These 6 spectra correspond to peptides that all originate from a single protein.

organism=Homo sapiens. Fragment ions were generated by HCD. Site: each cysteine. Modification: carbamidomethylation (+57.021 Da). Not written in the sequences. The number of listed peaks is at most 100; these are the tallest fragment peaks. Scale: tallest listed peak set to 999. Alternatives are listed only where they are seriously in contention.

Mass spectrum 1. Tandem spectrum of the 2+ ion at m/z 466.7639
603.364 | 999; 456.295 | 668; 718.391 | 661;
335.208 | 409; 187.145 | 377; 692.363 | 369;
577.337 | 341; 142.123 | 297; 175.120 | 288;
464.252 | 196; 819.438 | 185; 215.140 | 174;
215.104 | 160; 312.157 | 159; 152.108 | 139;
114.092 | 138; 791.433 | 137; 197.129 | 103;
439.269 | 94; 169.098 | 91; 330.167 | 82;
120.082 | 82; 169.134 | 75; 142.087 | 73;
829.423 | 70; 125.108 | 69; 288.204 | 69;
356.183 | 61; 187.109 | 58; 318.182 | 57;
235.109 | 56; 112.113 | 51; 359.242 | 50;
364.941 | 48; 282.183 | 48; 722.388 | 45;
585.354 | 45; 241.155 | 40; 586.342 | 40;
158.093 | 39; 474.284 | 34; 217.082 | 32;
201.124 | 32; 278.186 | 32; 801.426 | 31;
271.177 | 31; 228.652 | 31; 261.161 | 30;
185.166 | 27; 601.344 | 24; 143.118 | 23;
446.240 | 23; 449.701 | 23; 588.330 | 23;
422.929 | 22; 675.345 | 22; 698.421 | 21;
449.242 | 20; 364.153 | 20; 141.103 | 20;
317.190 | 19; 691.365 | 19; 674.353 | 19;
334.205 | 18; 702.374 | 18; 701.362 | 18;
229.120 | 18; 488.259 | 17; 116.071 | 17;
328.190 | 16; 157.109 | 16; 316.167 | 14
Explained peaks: 603.36 y5; 456.30 y4; 718.39 y6; 187.15 a2; 175.12 y1; 819.44 y7; 215.14 b2; 312.16 b3-H2O; 197.13 b2-H2O; 439.27 y4-NH3; 169.10 internal PA; 330.17 b3; 120.08 imm. F; 288.20 y2; 359.24 y3; 282.18 internal PAL; 586.34 y5-NH3; 158.09 y1-NH3; 217.08 internal TD; 801.43 y7-H2O; 271.18 y2-NH3; 228.65 y4 2+; 364.15 internal TDF; 141.10 internal PA-CO; 701.36 y6-NH3; 157.11 y1-H2O; 316.17 internal FPA
Possible peptides:
1) LTDFPALR 99%

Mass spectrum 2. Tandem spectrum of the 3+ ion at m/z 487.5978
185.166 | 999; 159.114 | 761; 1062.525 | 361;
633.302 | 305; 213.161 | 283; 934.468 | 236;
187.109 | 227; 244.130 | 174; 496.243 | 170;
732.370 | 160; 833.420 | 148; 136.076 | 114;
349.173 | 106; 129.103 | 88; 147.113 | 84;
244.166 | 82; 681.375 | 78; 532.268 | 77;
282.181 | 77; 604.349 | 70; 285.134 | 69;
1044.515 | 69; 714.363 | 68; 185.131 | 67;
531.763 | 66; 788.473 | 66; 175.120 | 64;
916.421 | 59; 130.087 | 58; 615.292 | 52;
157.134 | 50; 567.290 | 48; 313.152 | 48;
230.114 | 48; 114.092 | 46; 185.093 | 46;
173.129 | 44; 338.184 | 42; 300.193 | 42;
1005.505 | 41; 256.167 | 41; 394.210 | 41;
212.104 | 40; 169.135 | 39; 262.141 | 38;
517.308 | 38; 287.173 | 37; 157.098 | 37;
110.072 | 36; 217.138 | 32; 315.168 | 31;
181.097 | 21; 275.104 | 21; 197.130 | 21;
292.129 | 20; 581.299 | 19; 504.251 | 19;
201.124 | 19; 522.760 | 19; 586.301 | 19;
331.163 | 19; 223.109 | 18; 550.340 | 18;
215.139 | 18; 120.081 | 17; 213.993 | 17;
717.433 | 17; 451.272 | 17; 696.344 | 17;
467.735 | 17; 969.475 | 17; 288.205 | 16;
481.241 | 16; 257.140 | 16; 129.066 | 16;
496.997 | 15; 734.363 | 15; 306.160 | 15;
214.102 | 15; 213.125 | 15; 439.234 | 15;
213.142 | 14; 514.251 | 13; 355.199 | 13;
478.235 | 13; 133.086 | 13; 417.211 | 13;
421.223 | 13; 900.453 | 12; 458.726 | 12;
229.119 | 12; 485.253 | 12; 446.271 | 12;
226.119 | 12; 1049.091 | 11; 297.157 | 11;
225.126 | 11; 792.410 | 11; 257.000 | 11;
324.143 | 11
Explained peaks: 185.17 a2; 159.11 internal VS-CO; 1062.53 y10; 633.30 y5; 213.16 b2; 934.47 y8; 187.11 internal VS; 244.13 y2-H2O; 496.24 y4; 732.37 y6; 833.42 y7; 349.17 y3; 129.10 y1-H2O; 147.11 y1; 532.27 y10 2+ isotope; 282.18 b3-H2O; 285.13 internal HF; 1044.52 y10-H2O; 714.36 y6-H2O; 531.76 y10 2+; 130.09 y1-NH3; 615.29 y5-H2O; 230.11 internal GAT; 173.13 internal TV-CO; 338.18 internal TVH; 300.19 b3; 1005.51 y9; 212.10 internal GAT-H2O; 262.14 y2; 157.10 internal VG; 110.07 imm. H; 315.17 internal SVGA; 581.30 y11 2+; 201.12 internal TV; 522.76 y10-H2O 2+; 331.16 y3-H2O; 120.08 imm. F; 467.74 y8 2+; 257.14 internal HF-CO; 129.07 internal GA; 439.23 internal TTVH; 478.24 y4-H2O; 417.21 y7 2+; 485.25 internal TVHF
Possible peptides:
1) LVSVGATTVHFSDK 99%

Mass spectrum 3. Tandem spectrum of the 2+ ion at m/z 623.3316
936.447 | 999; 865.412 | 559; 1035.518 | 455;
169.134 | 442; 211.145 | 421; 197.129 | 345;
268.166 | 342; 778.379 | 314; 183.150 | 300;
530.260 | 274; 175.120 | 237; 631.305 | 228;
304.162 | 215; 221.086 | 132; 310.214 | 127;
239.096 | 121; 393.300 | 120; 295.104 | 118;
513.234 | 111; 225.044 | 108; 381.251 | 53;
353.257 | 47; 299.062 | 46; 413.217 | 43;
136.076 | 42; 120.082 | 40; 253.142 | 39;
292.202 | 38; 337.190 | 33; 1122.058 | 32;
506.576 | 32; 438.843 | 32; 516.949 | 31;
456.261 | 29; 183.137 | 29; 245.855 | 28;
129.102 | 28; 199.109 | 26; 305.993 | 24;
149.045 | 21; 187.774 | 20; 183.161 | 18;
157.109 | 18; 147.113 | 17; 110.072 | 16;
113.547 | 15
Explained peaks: 936.45 y8; 865.41 y7; 1035.52 y9; 169.13 internal PV-CO; 211.15 b2; 197.13 internal PV; 268.17 internal PVA; 778.38 y6; 183.15 a2; 530.26 y4; 175.12 y1; 631.31 y5; 304.16 y2; 310.21 b3; 513.23 y4-NH3; 381.25 b4; 353.26 a4; 120.08 imm. F; 292.20 b3-H2O; 199.11 internal TP; 157.11 y1-H2O
Possible peptides:
1) LPVASFTPEER 99%

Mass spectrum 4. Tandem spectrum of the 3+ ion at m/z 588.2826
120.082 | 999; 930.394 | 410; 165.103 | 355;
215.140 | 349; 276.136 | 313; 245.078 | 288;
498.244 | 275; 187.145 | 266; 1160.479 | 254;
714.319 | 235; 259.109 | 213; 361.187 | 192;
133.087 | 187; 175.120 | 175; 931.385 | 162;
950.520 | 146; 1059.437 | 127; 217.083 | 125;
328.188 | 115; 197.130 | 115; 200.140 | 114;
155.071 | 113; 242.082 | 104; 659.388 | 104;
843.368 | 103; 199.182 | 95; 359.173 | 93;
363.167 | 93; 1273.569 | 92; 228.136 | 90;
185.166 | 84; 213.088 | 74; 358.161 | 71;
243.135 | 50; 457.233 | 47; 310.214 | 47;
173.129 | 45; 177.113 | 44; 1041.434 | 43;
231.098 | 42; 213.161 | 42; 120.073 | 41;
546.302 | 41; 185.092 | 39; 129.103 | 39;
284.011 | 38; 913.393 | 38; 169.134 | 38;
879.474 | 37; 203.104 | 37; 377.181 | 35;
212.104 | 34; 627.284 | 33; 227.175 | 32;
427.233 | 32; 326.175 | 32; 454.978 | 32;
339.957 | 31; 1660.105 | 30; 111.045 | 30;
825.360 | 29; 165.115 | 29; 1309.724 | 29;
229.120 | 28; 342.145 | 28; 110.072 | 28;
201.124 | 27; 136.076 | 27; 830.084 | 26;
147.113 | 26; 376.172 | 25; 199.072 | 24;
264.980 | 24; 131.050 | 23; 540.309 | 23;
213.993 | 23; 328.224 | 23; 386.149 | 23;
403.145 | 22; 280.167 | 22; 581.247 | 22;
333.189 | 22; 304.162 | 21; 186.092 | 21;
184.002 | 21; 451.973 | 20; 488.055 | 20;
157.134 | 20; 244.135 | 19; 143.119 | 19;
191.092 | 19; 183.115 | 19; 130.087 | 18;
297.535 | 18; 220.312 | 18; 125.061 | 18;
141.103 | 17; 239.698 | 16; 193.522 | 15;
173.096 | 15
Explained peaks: 120.08 imm. F; 930.39 y8; 215.14 internal TL; 276.14 b2; 498.24 y4; 187.15 internal TL-CO; 1160.48 y10; 714.32 y6; 259.11 b2-NH3; 361.19 y3; 175.12 y1; 1059.44 y9; 217.08 internal ES; 197.13 internal TL-H2O; 843.37 y7; 199.18 internal LL-CO; 359.17 b3-H2O; 1273.57 y11; 213.09 internal TE-H2O; 310.21 internal TLL-H2O; 1041.43 y9-H2O; 231.10 internal TE; 203.10 internal TE-CO; 377.18 b3; 627.28 y5; 227.18 internal LL; 825.36 y7-H2O; 110.07 imm. H; 199.07 internal ES-H2O; 328.22 internal TLL; 304.16 y2
Possible peptides:
1) FQTLLTESESEHGER 99%

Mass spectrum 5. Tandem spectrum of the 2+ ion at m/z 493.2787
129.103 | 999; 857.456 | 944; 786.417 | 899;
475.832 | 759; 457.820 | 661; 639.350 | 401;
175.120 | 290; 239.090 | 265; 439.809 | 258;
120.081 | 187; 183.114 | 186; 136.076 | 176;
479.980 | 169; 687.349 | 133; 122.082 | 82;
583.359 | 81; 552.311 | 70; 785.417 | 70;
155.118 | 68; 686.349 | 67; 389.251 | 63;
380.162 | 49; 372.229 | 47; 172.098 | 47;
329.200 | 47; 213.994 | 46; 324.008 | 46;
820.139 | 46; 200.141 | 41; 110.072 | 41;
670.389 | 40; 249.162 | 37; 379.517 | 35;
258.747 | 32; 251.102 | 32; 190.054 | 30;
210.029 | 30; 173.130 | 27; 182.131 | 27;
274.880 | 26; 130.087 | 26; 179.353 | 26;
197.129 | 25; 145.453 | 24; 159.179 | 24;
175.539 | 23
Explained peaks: 857.46 y7; 786.42 y6; 639.35 y5; 175.12 y1; 120.08 imm. F; 183.11 b2-NH3; 136.08 imm. Y; 552.31 y4; 389.25 y3; 372.23 y3-NH3; 329.20 b3-H2O; 200.14 b2; 251.10 internal SY; 182.13 b2-H2O
Possible peptides:
1) KAFSYLTR 99%

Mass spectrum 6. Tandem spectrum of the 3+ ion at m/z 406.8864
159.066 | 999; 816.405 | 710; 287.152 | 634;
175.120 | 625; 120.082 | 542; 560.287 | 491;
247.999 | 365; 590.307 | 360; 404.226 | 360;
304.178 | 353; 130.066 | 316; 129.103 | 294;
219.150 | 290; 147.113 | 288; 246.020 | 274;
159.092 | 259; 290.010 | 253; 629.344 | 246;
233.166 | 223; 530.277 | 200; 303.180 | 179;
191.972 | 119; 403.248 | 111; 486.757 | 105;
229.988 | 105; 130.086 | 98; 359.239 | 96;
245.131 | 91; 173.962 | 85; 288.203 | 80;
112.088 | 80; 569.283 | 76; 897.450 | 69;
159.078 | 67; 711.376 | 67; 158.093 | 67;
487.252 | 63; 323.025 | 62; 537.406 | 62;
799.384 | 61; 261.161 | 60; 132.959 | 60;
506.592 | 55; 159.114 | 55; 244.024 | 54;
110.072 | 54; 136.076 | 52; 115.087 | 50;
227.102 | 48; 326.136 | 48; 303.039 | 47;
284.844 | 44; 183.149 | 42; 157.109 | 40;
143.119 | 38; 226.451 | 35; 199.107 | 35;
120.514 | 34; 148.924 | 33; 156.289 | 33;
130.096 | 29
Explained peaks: 816.41 y6; 175.12 y1; 120.08 imm. F; 560.29 y8 2+; 590.31 y4; 404.23 y3; 304.18 internal FR; 219.15 a2; 159.09 imm. W; 629.34 b5; 530.28 internal FRPE; 303.18 y2; 403.25 b3; 486.76 y7 2+; 112.09 imm. R-NH3; 569.28 internal RPEW; 158.09 y1-NH3; 799.38 y6-NH3; 227.10 internal PE; 157.11 y1-H2O; 199.11 internal PE-CO
Possible peptides:
1) VFRPEWTQR 99%

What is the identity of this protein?
EPM2A-interacting protein 1 (EPM2AIP1, Q7L775).

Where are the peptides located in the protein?
VFRPEWTQR (17-25), LPVASFTPEER (86-96), FQTLLTESESEHGER (318-332), LVSVGATTVHFSDK (362-375), LTDFPALR (431-438), KAFSYLTR (559-566).

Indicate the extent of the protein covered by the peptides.
The coverage comes to 65 of 607 residues, or 11%.